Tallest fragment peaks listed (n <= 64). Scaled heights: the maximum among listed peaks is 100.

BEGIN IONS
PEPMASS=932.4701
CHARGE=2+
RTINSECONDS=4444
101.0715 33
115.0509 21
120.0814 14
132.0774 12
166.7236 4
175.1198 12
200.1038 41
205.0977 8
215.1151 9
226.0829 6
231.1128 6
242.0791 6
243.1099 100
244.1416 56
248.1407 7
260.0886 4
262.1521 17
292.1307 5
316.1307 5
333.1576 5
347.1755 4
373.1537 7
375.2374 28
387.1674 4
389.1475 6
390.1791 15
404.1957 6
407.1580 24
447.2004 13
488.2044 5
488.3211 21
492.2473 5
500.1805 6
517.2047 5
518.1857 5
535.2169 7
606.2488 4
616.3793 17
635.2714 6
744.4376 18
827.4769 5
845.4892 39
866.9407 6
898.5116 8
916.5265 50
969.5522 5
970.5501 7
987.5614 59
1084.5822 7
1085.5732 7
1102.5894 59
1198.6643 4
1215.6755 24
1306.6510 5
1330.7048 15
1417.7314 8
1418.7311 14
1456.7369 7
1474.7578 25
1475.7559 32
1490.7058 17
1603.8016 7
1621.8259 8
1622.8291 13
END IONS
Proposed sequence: [+43.0058]-AQFGSDLDAATQQLLSR, 99%
Mods: carbamylation on the N-terminus | Theoretical neutral mass: 1862.9123 Da | Share of listed intensity explained: 82% | Residues the ladder does not order: none
Identified fragments:
- imm(Q), 101.0715
- b_1, 115.0509
- imm(F), 120.0814
- y_1, 175.1198
- FG internal, 205.0977
- a_2, 215.1151
- b_2-NH3, 226.0829
- GSD-H2O internal, 242.0791
- b_2, 243.1099
- y_2-H2O, 244.1416
- GSD internal, 260.0886
- y_2, 262.1521
- FGS internal, 292.1307
- QFG internal, 333.1576
- b_3-NH3, 373.1537
- y_3, 375.2374
- b_3, 390.1791
- FGSD internal, 407.1580
- b_4, 447.2004
- y_4, 488.3211
- b_5-NH3, 517.2047
- y_5, 616.3793
- y_6, 744.4376
- y_7-H2O, 827.4769
- y_7, 845.4892
- y_16-NH3²⁺, 866.9407
- y_8-H2O, 898.5116
- y_8, 916.5265
- y_9-H2O, 969.5522
- y_9, 987.5614
- y_10-H2O, 1084.5822
- y_10-NH3, 1085.5732
- y_10, 1102.5894
- y_11, 1215.6755
- y_12, 1330.7048
- y_13, 1417.7314
- y_14-H2O, 1456.7369
- y_14, 1474.7578
- y_14 13C, 1475.7559
- y_15-H2O, 1603.8016
- y_15, 1621.8259
- y_15 13C, 1622.8291

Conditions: organism=Homo sapiens. The sample: clinical group: histologically normal; time: adult; material: heart; extract: basic reversed-phase peptide fractionation; method: basic reversed-phase fractionation, LTQ Orbitrap Velos; fraction: 24. Dissociation method: HCD.